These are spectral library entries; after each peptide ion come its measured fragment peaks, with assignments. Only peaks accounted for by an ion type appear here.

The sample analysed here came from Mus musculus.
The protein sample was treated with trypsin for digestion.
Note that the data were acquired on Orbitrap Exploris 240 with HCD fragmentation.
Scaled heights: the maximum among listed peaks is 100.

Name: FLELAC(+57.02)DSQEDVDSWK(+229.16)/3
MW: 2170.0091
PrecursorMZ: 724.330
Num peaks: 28
120.079 57 immonium F
133.041 12 immonium C(cam)
159.089 46 immonium W
185.125 6 LA internal
187.105 13 DV-CO internal
215.099 12 DV internal
215.135 9 LE-CO internal
216.095 7 SQ internal
230.166 66 intact tag
232.071 10 AC(+57.02) internal
233.161 52 a2+
243.130 16 LE internal
245.073 5 ED internal
261.156 32 b2+
276.060 14 C(+57.02)D internal
296.156 7 ELA-H2O internal
314.166 6 ELA internal
347.096 8 AC(+57.02)D internal
363.089 5 C(+57.02)DS internal
376.270 100 y1+
390.195 25 b3+
503.279 10 b4+
562.345 43 y2+
649.376 54 y3+
746.391 16 y4-H2O+
764.399 55 y4+
863.469 8 y5+
978.494 14 y6+
How sure: 0.99

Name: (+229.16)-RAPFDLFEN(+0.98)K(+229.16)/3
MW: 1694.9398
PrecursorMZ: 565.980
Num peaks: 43
120.079 35 immonium F
193.636 5 b1++
220.147 1 b2-H2O++
229.154 1 b2++
230.166 18 intact tag
249.119 3 FE-CO internal
269.167 2 b3-NH3++
277.114 1 FE internal
277.680 1 b3++
351.213 3 b4++
360.150 5 PFD internal
376.270 26 y1+
386.266 4 b1+
399.722 1 b5-H2O++
408.726 100 b5++
431.186 1 APFD internal
440.275 22 b2-NH3+
457.301 2 b2+
465.267 7 b6++
491.295 22 y2+
538.800 5 b7++
559.975 2 precursor-H2O+++
602.325 6 y3-H2O+
603.321 4 b8++
620.335 31 y3+
660.832 9 b9++
673.423 2 a4+
684.390 4 b4-NH3+
701.417 3 b4+
749.391 1 y4-H2O+
767.401 24 y4+
799.417 29 b5-NH3+
816.442 27 b5+
880.482 13 y5+
912.499 6 b6-NH3+
929.525 6 b6+
995.503 3 y6+
1048.596 3 a7+
1076.590 2 b7+
1177.639 1 a8+
1205.632 1 b8+
1239.622 2 y8+
1320.660 2 b9+
How sure: 0.99

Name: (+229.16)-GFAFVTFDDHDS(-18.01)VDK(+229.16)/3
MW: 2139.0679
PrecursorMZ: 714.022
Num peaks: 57
110.070 100 immonium H
120.079 37 immonium F
183.110 2 VT-H2O internal
201.120 3 VT internal
219.109 2 FA internal
221.125 6 TF-CO internal
225.095 8 DH-CO internal
230.167 39 intact tag
249.120 3 TF internal
253.089 28 DH internal
259.193 2 a1+
263.099 2 FD internal
287.187 8 b1+
304.100 2 HDS(-18.01)-H2O internal
322.110 4 HDS(-18.01) internal
364.145 3 TFD internal
368.115 11 DDH internal
376.270 42 y1+
378.124 3 FDD internal
406.259 7 a2+
434.253 16 b2+
437.134 3 DHDS(-18.01) internal
456.236 2 y6++
477.295 6 a3+
479.169 2 TFDD internal
483.139 6 DDHD internal
491.295 20 y2+
505.290 41 b3+
515.179 2 FDDH internal
590.362 16 y3+
624.361 19 a4+
642.358 3 y4-NH3+
652.355 76 b4+
659.382 93 y4+
683.822 3 b10++
723.427 10 a5+
732.331 2 b11-H2O++
741.337 6 b11++
751.421 40 b5+
756.396 2 y5-H2O+
757.381 2 y5-NH3+
766.843 1 b12-H2O++
767.342 2 b12-H2O++ isotope
774.407 28 y5+
775.848 4 b12++
824.472 3 a6+
834.457 10 b6-H2O+
852.467 23 b6+
911.462 3 y6+
971.540 3 a7+
981.524 2 b7-H2O+
999.534 3 b7+
1026.489 1 y7+
1114.558 13 b8+
1141.509 2 y8+
1211.577 1 b9-H2O+
1229.583 28 b9+
How sure: 0.90

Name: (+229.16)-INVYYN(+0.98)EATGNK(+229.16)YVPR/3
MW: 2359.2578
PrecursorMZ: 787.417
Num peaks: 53
112.085 7 immonium R-NH3
136.074 67 immonium Y
158.090 5 y1-NH3+
175.116 19 y1+
186.121 20 y3++
214.115 14 NV internal
230.166 100 intact tag
245.073 5 N(+0.98)E internal
255.141 22 y2-NH3+
272.167 29 y2+
279.093 5 YN(+0.98) internal
315.254 28 a1+
343.249 29 b1+
371.234 8 y3+
377.176 7 NVY internal
429.296 7 a2+
457.290 60 b2+
494.786 4 y6-NH3++
528.363 37 a3+
529.322 5 GNK(+229.16) internal
531.809 5 y7++
534.295 10 y4+
556.357 65 b3+
582.331 6 y8++
617.849 20 y9++
630.367 4 TGNK(+229.16) internal
673.364 7 y10-H2O++
673.864 8 y10-H2O++ isotope
682.368 71 y10++
691.423 12 a4+
692.380 5 GNK(+229.16)Y internal
719.417 58 b4+
739.881 21 y11++
781.741 7 precursor-NH3+++
821.412 10 y12++
854.485 6 a5+
882.478 22 b5+
902.942 9 y13++
913.973 7 b12++
995.504 7 b13++
997.502 45 b6+
1009.492 7 y15++
1062.610 9 y7+
1093.557 6 b15++
1108.526 7 b7-H2O+
1126.543 12 b7+
1163.659 9 y8+
1234.691 13 y9+
1363.730 17 y10+
1461.733 4 y11-NH3+
1478.756 23 y11+
1641.815 14 y12+
1804.875 7 y13+
How sure: 0.99